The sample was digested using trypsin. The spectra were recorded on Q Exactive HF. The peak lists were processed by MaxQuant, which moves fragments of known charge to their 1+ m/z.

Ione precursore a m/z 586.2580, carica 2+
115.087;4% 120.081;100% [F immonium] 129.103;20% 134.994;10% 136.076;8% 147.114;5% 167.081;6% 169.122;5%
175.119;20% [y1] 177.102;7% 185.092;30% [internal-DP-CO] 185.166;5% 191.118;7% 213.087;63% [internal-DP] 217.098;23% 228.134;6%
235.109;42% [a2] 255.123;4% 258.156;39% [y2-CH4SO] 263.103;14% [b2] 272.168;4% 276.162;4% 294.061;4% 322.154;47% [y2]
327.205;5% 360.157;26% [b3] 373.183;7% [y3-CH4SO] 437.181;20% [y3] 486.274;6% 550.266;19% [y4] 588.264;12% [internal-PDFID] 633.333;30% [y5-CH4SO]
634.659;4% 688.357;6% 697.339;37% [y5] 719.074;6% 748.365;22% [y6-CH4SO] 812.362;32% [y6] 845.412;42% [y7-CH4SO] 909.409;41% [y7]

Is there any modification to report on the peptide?
Yes, oxidation on M8.

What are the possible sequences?
#1 FDPDFIDM(ox)R | almost certain

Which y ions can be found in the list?
y1, y2, y3, y4, y5, y6 and y7.

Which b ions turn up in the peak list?
b2 and b3.